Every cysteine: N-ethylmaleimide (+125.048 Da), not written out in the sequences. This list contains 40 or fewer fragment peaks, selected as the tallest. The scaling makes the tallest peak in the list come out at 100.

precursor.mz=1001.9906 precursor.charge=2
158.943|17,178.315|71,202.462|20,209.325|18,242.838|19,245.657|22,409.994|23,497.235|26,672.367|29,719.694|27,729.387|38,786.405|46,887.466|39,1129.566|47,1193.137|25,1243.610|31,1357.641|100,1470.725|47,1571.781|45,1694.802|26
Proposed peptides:
1) TASTATLNNGANTGGPGELTR, probability 90%
Calculated mass: 2001.9716 Da; Cleavages seen: 9 of 20
Annotated peaks: y6 (672.367) | y7 (729.387) | y8 (786.405) | y9 (887.466) | y12 (1129.566) | y13 (1243.610) | y14 (1357.641) | y15 (1470.725) | y16 (1571.781)

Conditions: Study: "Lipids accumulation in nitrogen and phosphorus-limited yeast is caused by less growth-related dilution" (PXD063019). The study covers Yarrowia lipolytica and Rhodotorula toruloides. Recorded for this sample: strain: IFO0880; material: cells; method: label-free data-dependent acquisition, Orbitrap Fusion Lumos. Enzyme used for proteolysis: trypsin. Ions fragmented via HCD.